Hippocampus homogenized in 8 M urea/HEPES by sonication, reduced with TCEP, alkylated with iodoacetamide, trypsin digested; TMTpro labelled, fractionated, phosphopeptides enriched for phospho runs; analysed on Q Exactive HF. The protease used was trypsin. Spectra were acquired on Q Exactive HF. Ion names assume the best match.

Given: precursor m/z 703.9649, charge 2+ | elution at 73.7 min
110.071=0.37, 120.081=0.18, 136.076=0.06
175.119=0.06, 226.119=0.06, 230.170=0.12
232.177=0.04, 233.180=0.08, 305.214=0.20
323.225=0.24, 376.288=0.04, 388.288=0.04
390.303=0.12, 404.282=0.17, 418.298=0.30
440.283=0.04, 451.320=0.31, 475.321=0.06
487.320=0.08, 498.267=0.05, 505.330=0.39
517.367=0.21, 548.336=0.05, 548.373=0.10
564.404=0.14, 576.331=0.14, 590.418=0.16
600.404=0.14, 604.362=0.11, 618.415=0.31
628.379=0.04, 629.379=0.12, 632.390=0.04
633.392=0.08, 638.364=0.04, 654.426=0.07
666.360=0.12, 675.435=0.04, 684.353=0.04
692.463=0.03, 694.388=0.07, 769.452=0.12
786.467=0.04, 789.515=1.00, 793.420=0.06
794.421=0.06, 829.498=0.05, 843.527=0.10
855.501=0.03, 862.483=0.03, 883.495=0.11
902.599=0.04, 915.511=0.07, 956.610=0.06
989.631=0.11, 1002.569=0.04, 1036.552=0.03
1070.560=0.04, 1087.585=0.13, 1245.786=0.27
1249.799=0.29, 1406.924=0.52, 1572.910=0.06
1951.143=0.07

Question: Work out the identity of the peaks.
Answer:
m/z 305.214: cleaved tag
m/z 390.303: a1
m/z 418.298: b1
m/z 451.320: y1
m/z 487.320: b2-H2O
m/z 505.330: b2
m/z 564.404: y2
m/z 590.418: a3
m/z 600.404: b3-H2O
m/z 618.415: b3
m/z 675.435: y3-NH3
m/z 692.463: y3
m/z 789.515: y4
m/z 843.527: b5
m/z 902.599: y5
m/z 956.610: b6
m/z 989.631: y6
m/z 1406.924: precursor

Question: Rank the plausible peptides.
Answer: (tmtpro)-ISIPQIK(tmtpro)
Reliability: 0.99

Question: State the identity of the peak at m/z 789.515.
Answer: That's y4 at m/z 789.515, in other words the last 4 residues (PQIK), charge 1+.